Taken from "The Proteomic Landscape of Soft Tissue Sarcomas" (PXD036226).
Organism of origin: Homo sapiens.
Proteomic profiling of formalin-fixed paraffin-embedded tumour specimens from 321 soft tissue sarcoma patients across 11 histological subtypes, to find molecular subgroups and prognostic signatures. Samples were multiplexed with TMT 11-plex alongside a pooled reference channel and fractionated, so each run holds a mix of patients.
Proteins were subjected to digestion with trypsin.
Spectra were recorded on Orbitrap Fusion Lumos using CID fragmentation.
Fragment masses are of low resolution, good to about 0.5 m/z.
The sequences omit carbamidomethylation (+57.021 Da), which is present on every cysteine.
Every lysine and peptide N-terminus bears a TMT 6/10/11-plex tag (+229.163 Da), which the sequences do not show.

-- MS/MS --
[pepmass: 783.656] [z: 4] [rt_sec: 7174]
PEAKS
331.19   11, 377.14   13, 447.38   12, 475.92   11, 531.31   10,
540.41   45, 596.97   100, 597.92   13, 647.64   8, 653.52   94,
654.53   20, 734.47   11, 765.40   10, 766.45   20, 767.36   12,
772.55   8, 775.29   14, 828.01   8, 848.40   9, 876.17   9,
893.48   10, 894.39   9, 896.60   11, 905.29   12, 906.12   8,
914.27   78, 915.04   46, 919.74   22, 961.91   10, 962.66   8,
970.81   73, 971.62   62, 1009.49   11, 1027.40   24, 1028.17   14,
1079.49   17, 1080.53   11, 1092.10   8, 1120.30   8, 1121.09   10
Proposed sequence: TPSSYGAGELLDFSLADAVNQEFLTTR
Chance of being right: 0.90
Elemental formula: C136[13C]4H216N33[15N]O47 | Intensity explained: 60% | Cleavages seen: 9 of 26 | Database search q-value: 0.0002 | Source protein: Desmin (DES, P17661) | Observed mass: 3130.595 Da | Residues whose order the peaks leave open: P2-Y5, G6-A7, G8-E9, D12-S14, L15-Q21, E22-L24, T25-R27
Marked peaks:
596.97 → b10 2+
653.52 → b11 2+
914.27 → y16 2+
970.81 → y17 2+
540.41 → b9 2+
1027.40 → y18 2+
766.45 → y6
1079.49 → b9
377.14 → y3
767.36 → y6 13C
1080.53 → b9 13C
331.19 → b1
765.40 → b5
893.48 → b7
828.01 → b14 2+
1120.30 → y20 2+